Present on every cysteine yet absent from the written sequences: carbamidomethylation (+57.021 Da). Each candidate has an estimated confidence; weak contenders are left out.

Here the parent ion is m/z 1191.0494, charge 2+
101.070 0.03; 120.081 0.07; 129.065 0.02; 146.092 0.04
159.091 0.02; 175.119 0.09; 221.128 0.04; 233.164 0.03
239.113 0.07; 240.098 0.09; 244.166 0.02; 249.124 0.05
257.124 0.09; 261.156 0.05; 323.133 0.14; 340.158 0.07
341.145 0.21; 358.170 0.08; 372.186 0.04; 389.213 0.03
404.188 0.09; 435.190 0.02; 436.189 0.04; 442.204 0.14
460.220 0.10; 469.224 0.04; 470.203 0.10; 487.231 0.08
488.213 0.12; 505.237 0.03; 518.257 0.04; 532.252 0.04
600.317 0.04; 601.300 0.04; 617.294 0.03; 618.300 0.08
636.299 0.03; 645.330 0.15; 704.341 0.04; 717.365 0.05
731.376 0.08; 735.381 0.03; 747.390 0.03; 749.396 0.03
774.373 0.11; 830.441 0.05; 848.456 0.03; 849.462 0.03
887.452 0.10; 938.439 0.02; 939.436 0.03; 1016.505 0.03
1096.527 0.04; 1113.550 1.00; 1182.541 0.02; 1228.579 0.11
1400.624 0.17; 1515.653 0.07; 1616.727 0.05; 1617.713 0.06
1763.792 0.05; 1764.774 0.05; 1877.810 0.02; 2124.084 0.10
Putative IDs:
#1 QQTFIFTDGDDPELELQGGDR | 99%
Modified residues: none | Chemical formula: C102H153N27O39 | Monoisotopic mass: 2380.0819 Da | Mass error: +1.0 ppm | Matched intensity: 64% | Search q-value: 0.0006
Annotation: 175.119 = y1 +R, 404.188 = y4 +GGD, 532.252 = y5 +Q, 645.330 = y6 +L, 774.373 = y7 +E, 887.452 = y8 +L, 1016.505 = y9 +E, 1113.550 = y10 +P, 1228.579 = y11 +D, 1400.624 = y13 +GD, 1515.653 = y14 +D, 257.124 = b2 +QQ, 358.170 = b3 +T, 505.237 = b4 +F, 1096.527 = y10-NH3, 239.113 = b2-H2O, 240.098 = b2-NH3, 340.158 = b3-H2O, 341.145 = b3-NH3, 487.231 = b4-H2O, 488.213 = b4-NH3, 600.317 = b5-H2O, 601.300 = b5-NH3, 101.070 = a1, 1182.541 = prec-NH3++, 221.128 = internal TF-CO, 249.124 = internal TF, 120.081 = immonium F

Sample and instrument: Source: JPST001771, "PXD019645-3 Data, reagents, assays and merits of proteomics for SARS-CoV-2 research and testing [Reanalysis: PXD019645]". Digestion of the proteins employed trypsin. For these measurements the instrument was Orbitrap Fusion Lumos.